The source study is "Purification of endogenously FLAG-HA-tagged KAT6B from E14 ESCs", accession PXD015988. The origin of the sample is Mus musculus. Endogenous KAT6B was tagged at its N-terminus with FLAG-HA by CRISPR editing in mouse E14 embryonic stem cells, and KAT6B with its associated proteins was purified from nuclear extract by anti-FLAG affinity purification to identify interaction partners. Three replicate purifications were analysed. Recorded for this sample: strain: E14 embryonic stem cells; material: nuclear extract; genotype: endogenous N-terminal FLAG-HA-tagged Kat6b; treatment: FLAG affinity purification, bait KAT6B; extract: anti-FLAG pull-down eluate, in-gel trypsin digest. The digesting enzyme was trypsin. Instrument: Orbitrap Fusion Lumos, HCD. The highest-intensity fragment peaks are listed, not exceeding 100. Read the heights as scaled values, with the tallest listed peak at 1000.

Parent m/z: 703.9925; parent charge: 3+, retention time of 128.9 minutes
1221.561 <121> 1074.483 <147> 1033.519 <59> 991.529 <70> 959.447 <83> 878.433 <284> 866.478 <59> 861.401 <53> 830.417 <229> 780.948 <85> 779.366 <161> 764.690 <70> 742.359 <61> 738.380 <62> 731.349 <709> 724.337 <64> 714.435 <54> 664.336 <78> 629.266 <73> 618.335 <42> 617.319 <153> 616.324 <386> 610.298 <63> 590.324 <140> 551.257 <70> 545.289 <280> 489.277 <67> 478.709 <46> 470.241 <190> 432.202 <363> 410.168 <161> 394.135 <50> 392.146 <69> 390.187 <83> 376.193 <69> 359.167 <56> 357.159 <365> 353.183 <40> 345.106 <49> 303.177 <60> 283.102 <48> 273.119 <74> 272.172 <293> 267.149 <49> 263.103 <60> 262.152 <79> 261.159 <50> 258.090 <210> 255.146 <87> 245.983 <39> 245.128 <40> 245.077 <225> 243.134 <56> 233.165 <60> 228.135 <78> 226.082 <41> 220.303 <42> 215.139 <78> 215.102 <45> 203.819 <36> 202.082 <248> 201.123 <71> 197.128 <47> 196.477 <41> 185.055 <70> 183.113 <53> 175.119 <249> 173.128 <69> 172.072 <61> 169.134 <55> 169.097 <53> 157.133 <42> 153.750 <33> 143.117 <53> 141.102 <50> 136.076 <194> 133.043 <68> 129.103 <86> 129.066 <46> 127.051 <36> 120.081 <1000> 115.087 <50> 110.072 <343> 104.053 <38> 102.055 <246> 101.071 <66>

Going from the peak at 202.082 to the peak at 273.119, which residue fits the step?
Between the peaks lies a gap of 71.037, matching alanine (A), for which the residue mass is 71.037.

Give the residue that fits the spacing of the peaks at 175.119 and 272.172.
Subtraction gives 97.053, which matches the residue mass of proline (P) (97.053).

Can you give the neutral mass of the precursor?
2108.956 Da; that is (m/z − 1.00728) times 3.

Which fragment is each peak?
175.12 (y1), 272.17 (y2), 432.20 (y3), 545.29 (y4), 616.32 (y5), 731.35 (y6), 830.42 (y7), 1074.48 (y9), 1221.56 (y10), 202.08 (b2), 273.12 (b3), 629.27 (b6), 742.36 (b7), 255.15 (y2-NH3), 185.06 (b2-NH3), 724.34 (b7-H2O), 141.10 (internal AP-CO), 169.10 (internal AP), 215.10 (internal VD), 233.17 (internal IF-CO), 245.08 (internal DE), 258.09 (internal PC(cam)), 261.16 (internal IF), 263.10 (internal FD), 357.16 (internal PC(cam)V), 392.15 (internal FDE), 410.17 (internal FFD), 470.24 (internal PC(cam)VI), 102.06 (E immonium), 120.08 (F immonium), 133.04 (C(cam) immonium)

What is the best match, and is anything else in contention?
1. NSAPC(cam)VIFFDEVDALC(cam)PR: very high

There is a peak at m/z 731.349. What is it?
m/z 731.349 is assigned as y6, that is, the last 6 residues (DALCPR), charge 1+.

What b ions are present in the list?
b2, b3, b6 and b7.